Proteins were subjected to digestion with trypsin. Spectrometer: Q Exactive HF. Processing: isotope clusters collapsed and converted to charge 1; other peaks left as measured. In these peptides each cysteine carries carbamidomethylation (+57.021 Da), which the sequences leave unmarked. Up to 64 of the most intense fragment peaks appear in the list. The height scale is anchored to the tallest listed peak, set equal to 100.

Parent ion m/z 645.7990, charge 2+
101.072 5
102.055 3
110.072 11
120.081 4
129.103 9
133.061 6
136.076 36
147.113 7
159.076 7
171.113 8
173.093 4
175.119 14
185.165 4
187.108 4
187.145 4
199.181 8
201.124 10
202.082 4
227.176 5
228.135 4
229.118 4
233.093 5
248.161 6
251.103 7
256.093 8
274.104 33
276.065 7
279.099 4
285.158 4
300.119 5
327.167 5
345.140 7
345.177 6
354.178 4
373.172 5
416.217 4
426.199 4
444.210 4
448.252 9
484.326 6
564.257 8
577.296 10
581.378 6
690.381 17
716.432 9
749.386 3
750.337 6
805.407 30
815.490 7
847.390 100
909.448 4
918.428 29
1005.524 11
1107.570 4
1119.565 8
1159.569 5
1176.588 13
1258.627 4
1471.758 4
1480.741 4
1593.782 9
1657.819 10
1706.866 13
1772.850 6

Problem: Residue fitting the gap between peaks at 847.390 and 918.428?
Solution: The match is alanine (A): gap 71.038, residue mass 71.037.

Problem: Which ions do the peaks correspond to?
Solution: 175.119 = y1 +R, 564.257 = y5, 750.337 = y6 +W, 847.390 = y7 +P, 918.428 = y8 +A, 159.076 = b2 +TG, 274.104 = b3 +D, 373.172 = b4 +V, 444.210 = b5 +A, 256.093 = b3-H2O, 426.199 = b5-H2O, 345.177 = a4, 416.217 = a5

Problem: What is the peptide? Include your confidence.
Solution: TGDVAPWTCAGR [high, 99%]

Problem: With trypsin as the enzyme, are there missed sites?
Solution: The peptide contains none.

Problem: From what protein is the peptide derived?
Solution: histidine kinase (kdpD2, A0ABY3YWL3), residues 532 to 543.